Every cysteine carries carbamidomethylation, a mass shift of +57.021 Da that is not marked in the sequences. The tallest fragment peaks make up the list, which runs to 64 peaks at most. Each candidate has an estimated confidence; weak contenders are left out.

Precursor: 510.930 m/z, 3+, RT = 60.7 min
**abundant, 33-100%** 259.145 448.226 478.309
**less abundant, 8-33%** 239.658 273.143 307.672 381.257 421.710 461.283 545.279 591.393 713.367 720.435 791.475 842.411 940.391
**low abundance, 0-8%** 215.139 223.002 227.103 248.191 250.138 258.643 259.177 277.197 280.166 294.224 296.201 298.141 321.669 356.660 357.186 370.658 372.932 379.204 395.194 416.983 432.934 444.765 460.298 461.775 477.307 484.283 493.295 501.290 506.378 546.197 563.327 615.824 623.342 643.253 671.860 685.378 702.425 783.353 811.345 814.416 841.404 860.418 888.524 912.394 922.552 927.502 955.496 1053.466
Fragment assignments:
y2+ +LR(+6.02) 294.224
y3+ +S 381.257
y4+ +P 478.309
y4++ 239.658
y5+ +L 591.393
y5++ 296.201
y6+ +E 720.435
y7+ +A 791.475
y8+ +P 888.524
y8++ 444.765
y9++ +P 493.295
b3+ +R(+6.02)SE 379.204
b4+ +S(+79.97) 546.197
b5+ +P 643.253
b6++ +P 370.658
b7+ +A 811.345
b8+ +E 940.391
b9+ +L 1053.466
y2-NH3+ 277.197
y4-H2O+ 460.298
y4-NH3+ 461.283
y6-H2O+ 702.425
y9-H2O++ 484.283
b4-H3PO4+ 448.226
b5-H3PO4+ 545.279
b5-H3PO4++ 273.143
b6-H3PO4++ 321.669
b7-H3PO4+ 713.367
b7-H3PO4++ 357.186
b8-H3PO4+ 842.411
b8-H3PO4++ 421.710
b9-H3PO4+ 955.496
a7+ 783.353
a8+ 912.394
int. PAE 298.141
int. PPAE 395.194
Suggested sequence: R(+6.02)SES(+79.97)PPAELPSLR(+6.02)
ID confidence: highly likely
Also possible: -
Modifications: a heavy SILAC label on R1, phosphorylation on S4 and a heavy SILAC label on R13
Formula: C49[13C]12H104N19O24P
Intensity explained: 76%
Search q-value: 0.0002
Species: Homo sapiens
Order not shown by the fragments: R1-E3, L12-R13

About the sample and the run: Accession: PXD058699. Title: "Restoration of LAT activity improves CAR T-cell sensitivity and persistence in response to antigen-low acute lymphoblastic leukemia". Sampled organism(s): Homo sapiens. Sample conditions: strain: Jurkat (CD22BBz CAR clone) co-incubated with NALM6; material: cells; time: 15 min co-incubation; extract: phosphopeptides (TiO2 and Fe-NTA enrichment); fraction: high pH fraction 6. Protein digestion was performed with trypsin. Acquisition details: instrument Q Exactive HF-X, fragmentation HCD.